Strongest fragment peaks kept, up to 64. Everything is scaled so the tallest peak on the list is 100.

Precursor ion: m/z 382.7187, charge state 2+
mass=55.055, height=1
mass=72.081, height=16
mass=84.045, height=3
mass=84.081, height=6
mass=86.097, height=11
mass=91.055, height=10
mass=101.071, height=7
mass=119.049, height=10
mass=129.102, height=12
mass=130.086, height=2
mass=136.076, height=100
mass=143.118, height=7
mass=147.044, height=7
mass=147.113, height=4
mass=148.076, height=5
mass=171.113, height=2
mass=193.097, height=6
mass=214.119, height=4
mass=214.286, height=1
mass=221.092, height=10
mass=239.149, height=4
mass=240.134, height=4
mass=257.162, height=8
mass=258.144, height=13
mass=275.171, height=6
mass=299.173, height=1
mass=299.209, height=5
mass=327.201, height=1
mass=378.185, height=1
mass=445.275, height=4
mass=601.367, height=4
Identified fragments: 147.113 y1 +K; 275.171 y2 +Q; 445.275 y4 +GI; 601.367 y6 +GV; 221.092 b2 +YG; 129.102 y1-H2O; 130.086 y1-NH3; 257.162 y2-H2O; 258.144 y2-NH3; 193.097 a2; 143.118 int GI-CO; 171.113 int GI; 214.119 int GVG; 299.173 int GIQ; 327.201 int GVGI; 72.081 immonium V; 84.045 immonium Q-NH3; 84.081 immonium K-NH3; 86.097 immonium L/I; 101.071 immonium Q; 136.076 immonium Y
Best candidate: YGVGIQK (99%)
Monoisotopic mass: 763.4228 Da; Precursor error: +0.0 ppm; Explained intensity: 82%; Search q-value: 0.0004; Observed mass: 763.423 Da; Order taken from the database: G4-I5

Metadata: organism=Microbacterium sp. LEw-1055. Sample details: strain: Viu22. The proteins underwent trypsin digestion. Note that the instrument was Q Exactive HF.